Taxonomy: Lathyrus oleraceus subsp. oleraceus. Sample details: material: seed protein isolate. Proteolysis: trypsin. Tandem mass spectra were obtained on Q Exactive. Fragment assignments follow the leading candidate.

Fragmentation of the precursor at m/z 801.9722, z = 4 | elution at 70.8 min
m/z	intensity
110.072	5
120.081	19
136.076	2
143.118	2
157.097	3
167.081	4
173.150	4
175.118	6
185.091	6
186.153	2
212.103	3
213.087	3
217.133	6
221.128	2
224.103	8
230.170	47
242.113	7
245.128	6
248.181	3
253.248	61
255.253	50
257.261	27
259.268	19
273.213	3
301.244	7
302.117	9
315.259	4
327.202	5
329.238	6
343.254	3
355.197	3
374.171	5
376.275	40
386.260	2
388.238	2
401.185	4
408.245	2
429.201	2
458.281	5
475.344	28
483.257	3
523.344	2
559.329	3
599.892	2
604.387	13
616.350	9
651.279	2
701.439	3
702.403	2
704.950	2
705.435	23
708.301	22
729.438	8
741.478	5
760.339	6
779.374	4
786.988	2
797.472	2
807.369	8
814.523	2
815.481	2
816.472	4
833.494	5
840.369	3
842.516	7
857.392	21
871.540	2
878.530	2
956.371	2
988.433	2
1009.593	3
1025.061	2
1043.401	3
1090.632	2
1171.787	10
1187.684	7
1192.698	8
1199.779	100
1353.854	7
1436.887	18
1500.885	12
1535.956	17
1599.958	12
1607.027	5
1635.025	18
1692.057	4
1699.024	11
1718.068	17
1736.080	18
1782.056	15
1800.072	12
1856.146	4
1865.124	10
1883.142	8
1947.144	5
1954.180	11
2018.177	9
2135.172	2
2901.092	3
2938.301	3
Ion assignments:
376.28: y1 +K[TMT6plex]
475.34: y2 +V
604.39: y3 +E
705.44: y4 +T
833.49: y5 +Q
1090.63: y8 +SGL
1187.68: y9 +P
329.24: b1 +[TMT6plex]-V
458.28: b2 +E
559.33: b3 +T
616.35: b4 +G
729.44: b5 +I
842.52: b6 +I
1199.78: b7 +K[TMT6plex]
1353.85: b9 +PG
1500.89: b10 +M[Oxidation]
1599.96: b11 +V
1699.02: b12 +V
1800.07: b13 +T
1947.14: b14 +F
2018.18: b15 +A
1009.59: b15^2+
815.48: y5-H2O
816.47: y5-NH3
408.25: y5-H2O^2+
1436.89: b10-CH4SO
1535.96: b11-CH4SO
1635.03: b12-CH4SO
1736.08: b13-CH4SO
1782.06: b13-H2O
1883.14: b14-CH4SO
1954.18: b15-CH4SO
301.24: a1
701.44: a5
814.52: a6
1171.79: a7
797.47: prec-H2O^4+
224.10: int(PSG-H2O)
242.11: int(PSG)
302.12: int(PGM[Oxidation])
355.20: int(PSGL)
401.19: int(PGM[Oxidation]V)
483.26: int(PSGLQ)
120.08: imm F
230.17: whole tag
Putative peptide: [TMT6plex]-VETGIIK[TMT6plex]PGM[Oxidation]VVTFAPSGLQTEVK[TMT6plex]
Match confidence: 99%
Also possible: -
Mods: a TMT 6/10/11-plex tag on the N-terminus, a TMT 6/10/11-plex tag on K7, oxidation on M10 and a TMT 6/10/11-plex tag on K24; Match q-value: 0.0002; Organism: Pisum sativum; Observed mass: 3203.860 Da